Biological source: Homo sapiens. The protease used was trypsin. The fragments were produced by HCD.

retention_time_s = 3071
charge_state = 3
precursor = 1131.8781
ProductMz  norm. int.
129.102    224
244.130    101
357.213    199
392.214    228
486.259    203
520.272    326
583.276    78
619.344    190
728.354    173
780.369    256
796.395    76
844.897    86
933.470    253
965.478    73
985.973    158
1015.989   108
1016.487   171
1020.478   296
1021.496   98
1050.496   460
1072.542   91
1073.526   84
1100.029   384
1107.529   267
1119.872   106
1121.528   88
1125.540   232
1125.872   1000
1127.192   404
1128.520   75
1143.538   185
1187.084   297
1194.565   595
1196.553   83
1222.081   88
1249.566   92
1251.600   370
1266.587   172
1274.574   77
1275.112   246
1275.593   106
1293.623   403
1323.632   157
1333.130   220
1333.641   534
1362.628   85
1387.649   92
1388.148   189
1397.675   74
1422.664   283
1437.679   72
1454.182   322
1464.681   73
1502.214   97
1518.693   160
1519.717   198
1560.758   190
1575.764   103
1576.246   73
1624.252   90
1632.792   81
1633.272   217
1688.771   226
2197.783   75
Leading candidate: KDIENQYETQITQIEHEVSSSGQEVQSSAK via the M+1 peak
Reliability: fairly high, 90%
Not ruled out: nothing close
Theoretical neutral mass: 3391.6016 Da
Matched intensity: 79%
Backbone bonds with an ion: 23 of 29
From protein: Keratin, type I cytoskeletal 9 (KRT9, P35527)
Taxon: Homo sapiens
Measured neutral mass: 3392.612 Da (M+1 peak)
Residues whose order the peaks leave open: N5-Q6, G22-E24, S27-K30
Peak identities: y1-H2O at 129.102, b2 at 244.130, b3 at 357.213, y4 at 392.214, b4 at 486.259, y5 at 520.272, b5-NH3 at 583.276, y6 at 619.344, b6 at 728.354, y15 2+ at 780.369, b13 2+ at 796.395, y16 2+ at 844.897, y9 at 933.470, y18 2+ at 965.478, b16 2+ at 985.973, y19 2+ at 1015.989, y19 2+ iso1 at 1016.487, b8 at 1020.478, b17 2+ at 1050.496, y20 2+ at 1072.542, b18 2+ at 1100.029, y11 at 1107.529, b9 at 1121.528, precursor-H2O 3+ at 1125.540, precursor-NH3 3+ at 1125.872, b19 2+ at 1143.538, b20 2+ at 1187.084, y12 at 1194.565, b21-NH3 2+ at 1222.081, b10 at 1249.566, y23 2+ at 1251.600, y13-H2O at 1275.593, y13 at 1293.623, y24 2+ at 1333.130, y24 2+ iso1 at 1333.641, b11 at 1362.628, b24 2+ at 1387.649, y25-H2O 2+ at 1388.148, y14 at 1422.664, y26 2+ at 1454.182, y27 2+ at 1518.693, y29-NH3 2+ at 1624.252, y29 2+ at 1632.792, y16 at 1688.771